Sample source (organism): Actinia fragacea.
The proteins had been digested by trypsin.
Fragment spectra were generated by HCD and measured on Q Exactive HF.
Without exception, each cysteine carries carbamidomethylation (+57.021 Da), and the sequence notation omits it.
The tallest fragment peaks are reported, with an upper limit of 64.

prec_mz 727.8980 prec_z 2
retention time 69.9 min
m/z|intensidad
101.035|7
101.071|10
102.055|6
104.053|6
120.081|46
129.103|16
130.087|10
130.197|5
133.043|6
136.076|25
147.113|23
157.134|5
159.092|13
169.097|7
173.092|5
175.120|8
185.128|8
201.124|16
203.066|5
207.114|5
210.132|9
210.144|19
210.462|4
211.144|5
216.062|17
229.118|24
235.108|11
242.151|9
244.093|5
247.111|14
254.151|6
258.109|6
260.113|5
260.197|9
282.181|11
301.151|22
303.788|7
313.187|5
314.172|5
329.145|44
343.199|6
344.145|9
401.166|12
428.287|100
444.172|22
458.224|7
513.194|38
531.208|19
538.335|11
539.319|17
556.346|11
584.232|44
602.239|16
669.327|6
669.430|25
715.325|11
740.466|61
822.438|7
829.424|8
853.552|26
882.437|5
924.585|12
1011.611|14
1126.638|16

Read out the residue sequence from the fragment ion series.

The precursor's neutral mass is 1453.781 Da, given m/z 727.8980 and charge 2+.

With water plus a proton (19.018) as the starting point, the y ladder from the C-terminus reads:
y1 147.113: +128.095 = K
y2 260.197: +113.084 = L/I
y4 428.287: +168.090 = a gap consistent with A + P
y5 556.346: +128.059 = Q
y6 669.430: +113.084 = L/I
y7 740.466: +71.036 = A
y8 853.552: +113.086 = L/I
y9 924.585: +71.033 = A
y10 1011.611: +87.026 = S
y11 1126.638: +115.027 = D
Last y ion to whole peptide (MH+): 328.15 = a gap, left open

b fragments, read from the N-terminus, starting with one proton (1.007):
b1 101.035: +100.028 = G with the terminal +43.01
b2 216.062: +115.027 = D
b3 329.145: +113.083 = L/I
b4 444.172: +115.027 = D
b5 531.208: +87.036 = S
b6 602.239: +71.031 = A
b7 715.325: +113.086 = L/I

Reading, N- to C-terminus: (carb)-GDLDSALALQ[gap 168.090]LK (unresolved stretches are given as masses). I and L are not distinguished.

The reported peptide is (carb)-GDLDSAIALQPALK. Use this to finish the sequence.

168.090: PA, 168.090 by calculation
Whole peptide: calculated 1453.778 Da, measured 1453.781.

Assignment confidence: 90%
Assigned peaks: y4+ 428.287, y7+ 740.466, b3+ 329.145, b6-H2O+ 584.232, b5-H2O+ 513.194, y8+ 853.552, y6+ 669.430, int DL 229.118, y1+ 147.113, b4+ 444.172, a3+ 301.151, b5+ 531.208, y5-NH3+ 539.319, b2+ 216.062, b6+ 602.239, y11+ 1126.638, y1-H2O+ 129.103, int DL-CO 201.124, y10+ 1011.611, y9+ 924.585, int PAL 282.181, b7+ 715.325, y5+ 556.346, y1-NH3+ 130.087, imm(Q) 101.071, int DLD 344.145, int LQ 242.151, y2+ 260.197, int AI 185.128, b1+ 101.035, int PA 169.097, int SAIA 343.199, int AI-CO 157.134, int ALQ 313.187, int DS 203.066